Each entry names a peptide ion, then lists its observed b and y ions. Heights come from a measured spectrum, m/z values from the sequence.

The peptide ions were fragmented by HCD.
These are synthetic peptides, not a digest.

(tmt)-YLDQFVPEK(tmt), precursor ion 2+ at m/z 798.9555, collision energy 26
* 376.276 20 "y1"
* 393.234 20 "b1"
* 505.318 2 "y2"
* 506.318 14 "b2"
* 602.371 100 "y3"
* 621.345 57 "b3"
* 701.440 16 "y4"
* 749.403 16 "b4"
* 848.508 11 "y5"
* 896.472 32 "b5"
* 976.567 32 "y6"
* 995.540 57 "b6"
* 1091.593 12 "y7"
* 1092.593 4 "b7"
* 1204.677 10 "y8"
* 1221.635 8 "b8"

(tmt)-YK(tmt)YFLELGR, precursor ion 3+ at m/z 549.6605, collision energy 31
* 175.119 19 "y1"
* 232.140 1 "y2"
* 345.224 38 "y3"
* 375.749 14 "b2++"
* 393.234 5 "b1"
* 457.281 11 "b3++"
* 474.267 3 "y4"
* 530.815 18 "b4++"
* 587.351 31 "y5"
* 627.874 12 "y8++"
* 651.879 100 "b6++"
* 708.421 21 "b7++"
* 734.420 6 "y6"
* 736.931 34 "b8++"
* 897.483 7 "y7"

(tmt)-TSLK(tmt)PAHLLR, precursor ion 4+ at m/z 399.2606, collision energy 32
* 175.119 41 "y1"
* 269.677 24 "y4++"
* 288.203 16 "y2"
* 331.218 3 "b1"
* 353.722 8 "y6++"
* 398.585 2 "b7+++"
* 401.287 39 "y3"
* 418.250 25 "b2"
* 444.800 100 "b4++"
* 493.326 3 "b5++"
* 528.845 52 "b6++"
* 531.334 5 "b3"
* 532.351 5 "y7++"
* 538.346 26 "y4"
* 597.374 6 "b7++"
* 609.383 13 "y5"
* 706.436 18 "y6"

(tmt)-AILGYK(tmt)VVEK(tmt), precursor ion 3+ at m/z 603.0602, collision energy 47
* 301.207 100 "b1"
* 376.276 39 "y1"
* 414.291 54 "b2"
* 505.318 20 "y2"
* 527.375 19 "b3"
* 530.860 2 "y5++"
* 552.863 10 "b6++"
* 584.397 19 "b4"
* 602.397 5 "b7++"
* 604.387 20 "y3"
* 612.392 1 "y6++"
* 640.903 4 "y7++"
* 651.931 2 "b8++"
* 697.445 3 "y8++"
* 703.455 12 "y4"
* 716.452 1 "b9++"
* 747.460 10 "b5"
* 753.987 1 "y9++"
* 1060.713 1 "y5"
* 1280.798 1 "y7"

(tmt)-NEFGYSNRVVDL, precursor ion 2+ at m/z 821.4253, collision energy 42
* 132.102 8 "y1"
* 247.129 17 "y2"
* 344.213 85 "b1"
* 346.197 2 "y3"
* 445.266 64 "y4"
* 473.256 100 "b2"
* 585.301 21 "y10++"
* 599.296 46 "b8++"
* 601.367 9 "y5"
* 620.324 40 "b3"
* 648.830 7 "b9++"
* 677.346 86 "b4"
* 698.365 13 "b10++"
* 715.410 5 "y6"
* 755.878 24 "b11++"
* 802.442 7 "y7"
* 840.409 48 "b5"
* 927.441 20 "b6"
* 965.505 3 "y8"
* 1022.527 10 "y9"
* 1041.484 16 "b7"
* 1169.595 14 "y10"
* 1298.638 6 "y11"

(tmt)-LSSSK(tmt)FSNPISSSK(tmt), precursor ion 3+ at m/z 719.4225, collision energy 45
* 343.254 48 "b1"
* 376.276 50 "y1"
* 430.286 27 "b2"
* 463.308 40 "y2"
* 481.308 21 "b5++"
* 517.318 20 "b3"
* 550.340 41 "y3"
* 554.842 16 "b6++"
* 598.358 23 "b7++"
* 604.350 19 "b4"
* 637.372 100 "y4"
* 655.379 77 "b8++"
* 703.906 13 "b9++"
* 750.456 19 "y5"
* 760.448 6 "b10++"
* 803.964 2 "b11++"
* 820.475 2 "y11++"
* 847.509 58 "y6"
* 907.507 3 "y13++"
* 1048.584 9 "y8"
* 1195.652 8 "y9"
* 1309.752 10 "b8"

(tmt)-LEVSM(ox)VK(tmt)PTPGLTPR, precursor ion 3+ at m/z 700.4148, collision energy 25
* 272.172 12 "y2"
* 343.254 17 "b1"
* 373.219 4 "y3"
* 472.297 20 "b2"
* 571.365 11 "b3"
* 598.372 13 "y9++"
* 631.383 100 "b7++"
* 640.378 25 "y6"
* 647.906 12 "y10++"
* 658.397 8 "b4"
* 721.424 5 "y11++"
* 730.433 23 "b9++"
* 741.425 4 "y7"
* 764.940 9 "y12++"
* 807.470 6 "b11++"
* 838.478 59 "y8"
* 864.013 10 "b12++"
* 878.995 18 "y14++"
* 904.501 9 "b6"
* 914.536 22 "b13++"
* 963.063 8 "b14++"

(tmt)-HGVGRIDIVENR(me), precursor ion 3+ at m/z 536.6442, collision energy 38
* 189.135 100 "y1"
* 303.178 38 "y2"
* 367.229 7 "b1"
* 368.724 18 "b5++"
* 424.251 8 "b2"
* 432.220 5 "y3"
* 482.780 59 "b7++"
* 523.319 6 "b3"
* 531.289 49 "y4"
* 539.322 9 "b8++"
* 588.856 8 "b9++"
* 621.352 17 "y11++"
* 644.373 35 "y5"
* 653.377 26 "b10++"
* 710.399 15 "b11++"
* 759.400 16 "y6"
* 872.484 6 "y7"